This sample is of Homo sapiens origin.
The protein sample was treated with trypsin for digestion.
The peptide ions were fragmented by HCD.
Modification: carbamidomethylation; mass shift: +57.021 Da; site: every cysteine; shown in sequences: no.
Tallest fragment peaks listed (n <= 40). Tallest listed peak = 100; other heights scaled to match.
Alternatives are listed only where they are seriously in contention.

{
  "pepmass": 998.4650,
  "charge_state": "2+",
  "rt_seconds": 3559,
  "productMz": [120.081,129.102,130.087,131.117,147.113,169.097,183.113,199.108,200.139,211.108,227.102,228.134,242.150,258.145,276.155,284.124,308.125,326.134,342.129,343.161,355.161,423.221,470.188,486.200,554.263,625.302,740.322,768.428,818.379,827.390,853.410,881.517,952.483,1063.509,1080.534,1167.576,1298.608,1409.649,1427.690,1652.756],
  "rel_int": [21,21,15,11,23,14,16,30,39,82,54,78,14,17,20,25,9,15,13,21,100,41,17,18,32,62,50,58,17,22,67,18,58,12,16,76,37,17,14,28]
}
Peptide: NLDPEQMSQVLDAMFEK as its M+1 isotope, 0.90
Calculated mass: 1993.9125 Da | Protein's organism: Homo sapiens | Precursor neutral mass: 1994.915 Da (M+1 peak)
Assigned peaks:
| m/z | ion |
|---|---|
| 120.081 | imm. F |
| 129.102 | y1-H2O |
| 130.087 | y1-NH3 |
| 147.113 | y1 |
| 199.108 | int(PE-CO) |
| 200.139 | a2 |
| 211.108 | b2-NH3 |
| 227.102 | int(PE) |
| 228.134 | b2 |
| 258.145 | y2-H2O |
| 276.155 | y2 |
| 326.134 | b3-NH3 |
| 342.129 | int(DPE) |
| 343.161 | b3 |
| 355.161 | int(PEQ) |
| 423.221 | y3 |
| 470.188 | int(DPEQ) |
| 486.200 | int(PEQM) |
| 554.263 | y4 |
| 625.302 | y5 |
| 740.322 | y6 |
| 818.379 | y14-NH3++ |
| 853.410 | y7 |
| 952.483 | y8 |
| 1063.509 | y9-NH3 |
| 1080.534 | y9 |
| 1167.576 | y10 |
| 1298.608 | y11 |
| 1409.649 | y12-NH3 |
| 1652.756 | y14 |